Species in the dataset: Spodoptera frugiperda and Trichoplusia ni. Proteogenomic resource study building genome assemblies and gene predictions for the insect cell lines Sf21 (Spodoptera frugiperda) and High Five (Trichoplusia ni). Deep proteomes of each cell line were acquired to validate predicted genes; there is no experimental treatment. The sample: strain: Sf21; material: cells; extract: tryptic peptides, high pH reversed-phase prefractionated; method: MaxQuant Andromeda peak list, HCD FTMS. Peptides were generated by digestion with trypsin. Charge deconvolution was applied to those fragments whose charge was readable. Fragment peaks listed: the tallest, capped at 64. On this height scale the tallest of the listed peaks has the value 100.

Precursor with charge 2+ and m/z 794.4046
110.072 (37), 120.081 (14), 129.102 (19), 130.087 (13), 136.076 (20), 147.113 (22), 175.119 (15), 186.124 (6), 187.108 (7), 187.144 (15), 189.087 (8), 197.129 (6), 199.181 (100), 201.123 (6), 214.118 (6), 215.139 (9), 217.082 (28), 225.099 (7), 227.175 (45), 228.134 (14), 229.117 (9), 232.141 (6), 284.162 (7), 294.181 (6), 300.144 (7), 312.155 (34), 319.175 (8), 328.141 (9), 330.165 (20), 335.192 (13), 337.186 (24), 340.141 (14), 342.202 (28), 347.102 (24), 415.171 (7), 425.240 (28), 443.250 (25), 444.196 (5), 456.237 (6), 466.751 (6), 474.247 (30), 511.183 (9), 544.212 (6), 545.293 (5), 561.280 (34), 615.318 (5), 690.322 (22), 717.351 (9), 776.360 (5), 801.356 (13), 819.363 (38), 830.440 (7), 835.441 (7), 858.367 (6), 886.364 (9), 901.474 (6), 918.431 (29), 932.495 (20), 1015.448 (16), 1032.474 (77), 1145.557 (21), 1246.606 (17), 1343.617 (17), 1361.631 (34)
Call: LLDTINVEESHW(kyn)K
Est. probability: 90%
Alternatives: none close
PTMs: oxidation to kynurenine on W12; Mass error: +0.4 ppm; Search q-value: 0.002; Species: Spodoptera frugiperda; Measured neutral mass: 1586.795 Da
Interpreted peaks: 110.07 imm. H, 129.10 y1-H2O, 130.09 y1-NH3, 147.11 y1, 186.12 internal-NV-CO, 187.14 internal-TI-CO, 189.09 internal-DT-CO, 197.13 internal-TI-H2O, 199.18 a2, 201.12 internal-LD-CO, 214.12 internal-NV, 215.14 internal-TI, 217.08 internal-DT, 225.10 internal-SH, 227.18 b2, 228.13 internal-IN, 229.12 internal-LD, 300.14 internal-HW(kyn)-CO, 312.16 internal-LDT-H2O, 319.18 y2-H2O, 328.14 internal-HW(kyn), 330.17 internal-LDT, 337.19 y2, 342.20 b3, 415.17 internal-SHW(kyn), 425.24 b4-H2O, 443.25 b4, 456.24 y3-H2O, 474.25 y3, 544.21 internal-ESHW(kyn), 561.28 y4, 690.32 y5, 801.36 y6-H2O, 819.36 y6, 918.43 y7, 1015.45 y8-NH3, 1032.47 y8, 1145.56 y9, 1246.61 y10, 1343.62 y11-H2O, 1361.63 y11